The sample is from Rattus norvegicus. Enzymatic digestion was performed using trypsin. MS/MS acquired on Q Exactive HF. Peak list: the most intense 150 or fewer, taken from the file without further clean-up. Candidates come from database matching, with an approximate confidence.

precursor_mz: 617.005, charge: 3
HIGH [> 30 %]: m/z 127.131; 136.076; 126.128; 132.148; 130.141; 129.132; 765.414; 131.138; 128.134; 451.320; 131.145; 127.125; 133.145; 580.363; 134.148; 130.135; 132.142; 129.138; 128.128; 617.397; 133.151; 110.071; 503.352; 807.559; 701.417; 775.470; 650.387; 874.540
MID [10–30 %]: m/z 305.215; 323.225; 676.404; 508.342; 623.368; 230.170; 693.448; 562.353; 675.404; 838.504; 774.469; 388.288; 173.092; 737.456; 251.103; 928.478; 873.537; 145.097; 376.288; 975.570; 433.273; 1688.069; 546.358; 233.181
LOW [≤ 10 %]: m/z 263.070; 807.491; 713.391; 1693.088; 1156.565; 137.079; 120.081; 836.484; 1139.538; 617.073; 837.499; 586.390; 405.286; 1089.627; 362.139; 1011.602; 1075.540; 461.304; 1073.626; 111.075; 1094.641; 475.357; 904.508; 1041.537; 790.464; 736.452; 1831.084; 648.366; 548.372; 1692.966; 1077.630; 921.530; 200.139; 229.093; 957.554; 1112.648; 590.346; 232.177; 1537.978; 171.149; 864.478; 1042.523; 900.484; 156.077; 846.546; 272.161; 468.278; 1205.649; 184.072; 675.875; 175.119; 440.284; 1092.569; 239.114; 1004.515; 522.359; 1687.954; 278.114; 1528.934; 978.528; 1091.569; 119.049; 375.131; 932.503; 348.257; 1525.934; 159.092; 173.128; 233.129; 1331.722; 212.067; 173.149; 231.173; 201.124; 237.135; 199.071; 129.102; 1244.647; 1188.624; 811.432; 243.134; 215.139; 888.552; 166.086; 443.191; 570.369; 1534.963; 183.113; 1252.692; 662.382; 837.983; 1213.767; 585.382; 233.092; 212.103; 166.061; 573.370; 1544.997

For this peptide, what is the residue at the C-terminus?
Lysine [K].

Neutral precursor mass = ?
Neutral mass = 3 × (m/z − 1.00728) = 1847.993 Da.

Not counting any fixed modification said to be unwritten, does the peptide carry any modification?
Yes. To be listed: a TMTpro tag on the N-terminus, oxidation on M3 and a TMTpro tag on K10.

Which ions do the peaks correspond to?
y1 +K(+304.21) at 451.320 | y2 +E at 580.363 | y3 +L at 693.448 | y4 +N at 807.491 | y5 +N at 921.530 | b2 +(+304.21)-VV at 503.352 | b3 +M(+15.99) at 650.387 | b4 +D at 765.414 | b5 +Y at 928.478 | b6 +N at 1042.523 | b7 +N at 1156.565 | y2-H2O at 562.353 | y4-NH3 at 790.464 | y5-NH3 at 904.508 | b3-CH4SO at 586.390 | b4-CH4SO at 701.417 | b5-CH4SO at 864.478 | b6-CH4SO at 978.528 | b7-CH4SO at 1092.569 | b7-NH3 at 1139.538 | b8-CH4SO at 1205.649 | a1 at 376.288 | a2 at 475.357 | a5 at 900.484 | VM(+15.99)D internal at 362.139 | imm Y at 136.076 | cleaved tag at 305.215 | reporter ion at 126.128 | reporter ion at 127.125 | reporter ion at 127.131 | reporter ion at 128.128 | reporter ion at 128.134 | reporter ion at 129.132 | reporter ion at 129.138 | reporter ion at 130.135 | reporter ion at 130.141 | reporter ion at 131.138 | reporter ion at 131.145 | reporter ion at 132.142 | reporter ion at 132.148 | reporter ion at 133.145 | reporter ion at 133.151 | reporter ion at 134.148 | imm Y isotope at 137.079

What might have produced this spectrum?
(+304.21)-VVM(+15.99)DYNNLEK(+304.21)
Probability correct: 99%
Further peaks fit a co-eluting peptide: (+304.21)-QLEVVHTLDGK(+304.21) (3+), giving y2 at 508.342 | b2 at 546.358 | y3 at 623.368 | b3 at 675.404 | y4 at 736.452 | b4 at 774.469 | y5 at 837.499 | b5 at 873.537 | y7 at 1073.626